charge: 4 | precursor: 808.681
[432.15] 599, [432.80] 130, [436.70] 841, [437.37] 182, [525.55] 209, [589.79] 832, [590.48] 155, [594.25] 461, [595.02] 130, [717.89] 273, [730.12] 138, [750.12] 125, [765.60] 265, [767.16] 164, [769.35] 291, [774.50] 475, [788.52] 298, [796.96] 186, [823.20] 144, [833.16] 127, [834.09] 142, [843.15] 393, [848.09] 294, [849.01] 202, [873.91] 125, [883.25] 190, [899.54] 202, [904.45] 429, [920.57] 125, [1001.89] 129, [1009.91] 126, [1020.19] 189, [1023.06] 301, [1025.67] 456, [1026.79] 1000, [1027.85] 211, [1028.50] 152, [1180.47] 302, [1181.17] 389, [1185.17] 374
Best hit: (+229.16)-K(+229.16)VADLSDC(+57.02)SLFIMDEADK(+229.16)MLSR, probability 0.99
PTMs: a TMT 6/10/11-plex tag on the N-terminus, a TMT 6/10/11-plex tag on K1, carbamidomethylation on C8 and a TMT 6/10/11-plex tag on K18; Protein: ATP-dependent RNA helicase DHH1 (DHH1, P39517); Position in protein: 182-203; Species: Saccharomyces cerevisiae; Residues whose order the peaks leave open: K1-D4, L5-D7, C8-S9, M13-D14, A16-D17, K18-S21
Explained peaks: 525.55: y7++, 589.79: y8++ +E, 769.35: y11++ +IMD, 843.15: y12++ +F, 899.54: y13++ +L, 1023.06: y15++ +C(+57.02)S, 1180.47: y18++ +LSD, 436.70: b4++, 717.89: b9++, 774.50: b10++ +L, 848.09: b11++ +F, 904.45: b12++ +I, 1185.17: b17++, 1020.19: b21+++, 834.09: y12-H2O++, 594.25: b7++ or y13-H2O+++

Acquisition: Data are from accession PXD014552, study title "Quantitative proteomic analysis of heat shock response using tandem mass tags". Organism: Saccharomyces cerevisiae. The sample: run type: fraction series; method: TMT 2-plex, multinotch SPS-MS3, Orbitrap Fusion; fraction: super-fraction 9. The fragment scans are low resolution (about ±0.5 m/z).